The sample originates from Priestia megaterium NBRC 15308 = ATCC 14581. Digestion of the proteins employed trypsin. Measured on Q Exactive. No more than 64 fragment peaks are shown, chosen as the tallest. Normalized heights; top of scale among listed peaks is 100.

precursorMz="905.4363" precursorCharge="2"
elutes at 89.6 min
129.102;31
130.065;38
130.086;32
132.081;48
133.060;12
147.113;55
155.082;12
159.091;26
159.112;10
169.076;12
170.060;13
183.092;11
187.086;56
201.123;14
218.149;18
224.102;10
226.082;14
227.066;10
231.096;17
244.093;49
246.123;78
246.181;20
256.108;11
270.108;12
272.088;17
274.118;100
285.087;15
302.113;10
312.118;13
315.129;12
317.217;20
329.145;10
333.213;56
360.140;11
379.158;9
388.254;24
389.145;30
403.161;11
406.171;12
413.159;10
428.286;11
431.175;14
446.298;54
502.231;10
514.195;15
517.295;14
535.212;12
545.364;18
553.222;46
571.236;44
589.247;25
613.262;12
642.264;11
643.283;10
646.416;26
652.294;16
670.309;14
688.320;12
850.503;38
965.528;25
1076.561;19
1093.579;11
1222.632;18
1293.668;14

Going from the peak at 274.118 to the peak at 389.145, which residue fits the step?
Observed difference: 115.027. Matching residue: aspartate (D). Residue mass: 115.027.

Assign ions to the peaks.
129.10 [y1-H2O]; 130.09 [y1-NH3]; 147.11 [y1]; 159.09 [immonium W]; 201.12 [TV internal]; 244.09 [DQ internal]; 246.12 [a2]; 246.18 [y2]; 256.11 [b2-H2O]; 274.12 [b2]; 302.11 [WD internal]; 315.13 [DQA internal]; 329.15 [QAE internal]; 333.21 [y3]; 389.15 [b3]; 428.29 [y4-H2O]; 446.30 [y4]; 545.36 [y5]; 646.42 [y6]; 850.50 [y8]; 965.53 [y9]; 1076.56 [y10-NH3]; 1093.58 [y10]; 1222.63 [y11]; 1293.67 [y12]

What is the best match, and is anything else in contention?
- SWDQAEQDGFTVLSVK (prob. 0.98)

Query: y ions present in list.
y1, y2, y3, y4, y5, y6, y8, y9, y10, y11 and y12.